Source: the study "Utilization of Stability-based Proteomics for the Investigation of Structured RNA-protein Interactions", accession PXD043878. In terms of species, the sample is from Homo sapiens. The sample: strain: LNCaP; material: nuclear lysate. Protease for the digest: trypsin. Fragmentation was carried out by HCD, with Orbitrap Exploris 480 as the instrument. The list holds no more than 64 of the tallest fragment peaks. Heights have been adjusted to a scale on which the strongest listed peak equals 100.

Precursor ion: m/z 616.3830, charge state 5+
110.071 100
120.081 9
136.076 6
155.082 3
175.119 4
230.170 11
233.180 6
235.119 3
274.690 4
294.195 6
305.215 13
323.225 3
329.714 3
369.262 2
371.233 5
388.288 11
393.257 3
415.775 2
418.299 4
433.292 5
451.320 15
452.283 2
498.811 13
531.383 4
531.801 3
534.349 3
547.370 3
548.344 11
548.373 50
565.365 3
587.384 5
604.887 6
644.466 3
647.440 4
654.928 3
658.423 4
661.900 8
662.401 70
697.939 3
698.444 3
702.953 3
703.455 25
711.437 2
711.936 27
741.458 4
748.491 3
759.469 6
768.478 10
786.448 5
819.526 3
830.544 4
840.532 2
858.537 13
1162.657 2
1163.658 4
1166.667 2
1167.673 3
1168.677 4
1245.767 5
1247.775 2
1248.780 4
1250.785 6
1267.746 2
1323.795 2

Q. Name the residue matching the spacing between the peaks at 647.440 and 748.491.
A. Delta = 101.051; match: threonine (T) (residue mass 101.048).

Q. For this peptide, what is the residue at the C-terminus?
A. Lysine (K).

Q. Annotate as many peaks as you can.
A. 451.320 y1 +K[+304.2071], 548.373 y2 +P, 274.690 y2++, 647.440 y3 +V, 748.491 y4 +T, 819.526 y5 +A, 654.928 y7++ +GK[+304.2071], 703.455 y8++ +P, 369.262 b1++ +[+304.2071]-K[+304.2071], 433.292 b2++ +Q, 498.811 b3++ +M, 548.344 b4++ +V, 604.887 b5++ +I, 1323.795 b6 +D, 662.401 b6++, 711.936 b7++ +V, 768.478 b8++ +L, 759.469 b8-H2O++, 155.082 int PG, 235.119 int HP, 587.384 int PGK[+304.2071], 658.423 int PGK[+304.2071]A, 858.537 int PGK[+304.2071]ATV, 110.071 imm. H, 305.215 whole tag

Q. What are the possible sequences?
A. [+304.2071]-K[+304.2071]QMVIDVLHPGK[+304.2071]ATVPK[+304.2071], 99%

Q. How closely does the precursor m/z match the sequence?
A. From the calculated m/z, 616.3861, an error of -5.0 ppm follows.